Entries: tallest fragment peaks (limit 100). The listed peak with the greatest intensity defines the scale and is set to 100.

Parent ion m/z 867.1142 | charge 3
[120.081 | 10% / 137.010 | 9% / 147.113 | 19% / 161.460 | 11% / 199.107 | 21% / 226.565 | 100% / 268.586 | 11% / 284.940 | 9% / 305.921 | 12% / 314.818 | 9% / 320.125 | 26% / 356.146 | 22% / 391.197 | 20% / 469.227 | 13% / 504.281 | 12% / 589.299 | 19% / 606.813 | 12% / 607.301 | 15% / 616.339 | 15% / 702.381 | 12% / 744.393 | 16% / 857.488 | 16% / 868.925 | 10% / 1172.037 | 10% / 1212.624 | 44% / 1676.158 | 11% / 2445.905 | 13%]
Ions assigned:
147.113: y1+
616.339: y5+
744.393: y6+
857.488: y7+
1212.624: y10+
606.813: y10++
320.125: b3+
589.299: b6+
702.381: b7+
356.146: internal PEE
469.227: internal PEEL
120.081: immonium F
Putative peptide: FGDVIGIVGIEGETPEELQNNIQK
Confidence: 90%
Mods: none
Bonds covered: 8 of 23
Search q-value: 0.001

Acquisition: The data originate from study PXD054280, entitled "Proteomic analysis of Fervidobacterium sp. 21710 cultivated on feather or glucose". Experimental condition: organism: Fervidobacterium sp; strain: DSM 21710; genome: CP126500. The digesting enzyme was trypsin. Spectra were acquired on Orbitrap Exploris 480.